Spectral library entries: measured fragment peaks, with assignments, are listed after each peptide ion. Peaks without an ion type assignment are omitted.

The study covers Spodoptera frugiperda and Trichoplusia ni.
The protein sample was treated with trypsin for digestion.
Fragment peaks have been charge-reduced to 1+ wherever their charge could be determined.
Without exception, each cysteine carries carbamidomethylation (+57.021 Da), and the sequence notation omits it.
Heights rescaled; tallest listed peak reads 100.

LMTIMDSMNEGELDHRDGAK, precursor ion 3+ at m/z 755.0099
130.086   4% y1-NH3;
147.112   5% y1;
187.144   29% internal TI-CO;
215.139   6% internal TI;
217.137   53% a2;
233.095   4% internal MT;
245.133   27% b2;
275.171   15% y3;
328.170   19% b3-H2O;
346.182   21% b3;
683.358   54% y6;
770.835   10% y14-H2O 2+;
798.381   5% y7;
828.861   5% y15-NH3 2+;
911.483   5% y8;
959.427   7% y17 2+;
1075.457   5% y19 2+;
1097.538   34% y10;
1226.573   7% y11;
1323.591   5% y12-NH3;
1340.629   17% y12;
1558.693   23% y14;
1673.717   42% y15;
1786.734   12% y16-H2O;
1804.769   100% y16;
2000.887   25% y18-H2O;
2018.900   56% y18
Posterior probability: 99%

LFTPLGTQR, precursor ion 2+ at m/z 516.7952
120.081   16% Imm-F;
159.077   8% internal GT;
175.119   4% y1;
199.108   10% internal TP;
233.165   25% a2;
249.124   3% internal FT;
261.160   22% b2;
362.208   6% b3;
461.248   18% y4;
574.332   16% y5;
654.362   3% y6-NH3;
671.384   100% y6;
754.422   15% y7-H2O;
772.432   49% y7;
901.492   12% y8-H2O;
919.500   8% y8
Posterior probability: 99%

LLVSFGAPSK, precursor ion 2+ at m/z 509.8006
120.081   3% Imm-F;
141.102   8% internal AP-CO;
147.113   2% y1;
169.097   8% internal AP;
187.108   5% internal VS;
199.181   72% a2;
227.176   50% b2;
234.145   6% y2;
313.188   7% y3-H2O;
331.198   64% y3;
402.235   6% y4;
459.255   18% y5;
606.326   23% y6;
693.358   73% y7;
792.426   100% y8;
905.511   13% y9
Posterior probability: 99%

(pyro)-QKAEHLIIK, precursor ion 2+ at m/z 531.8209
129.103   16% y1-H2O;
130.087   8% y1-NH3;
147.113   20% y1;
240.135   7% b2;
260.197   15% y2;
311.172   4% b3;
373.281   5% y3;
486.365   5% y4;
577.274   11% b5;
623.424   10% y5;
662.362   7% a6;
690.358   28% b6;
752.466   6% y6;
775.447   15% a7;
803.442   42% b7;
823.505   11% y7;
888.526   4% a8;
916.526   21% b8;
1062.633   100% p
Posterior probability: 99%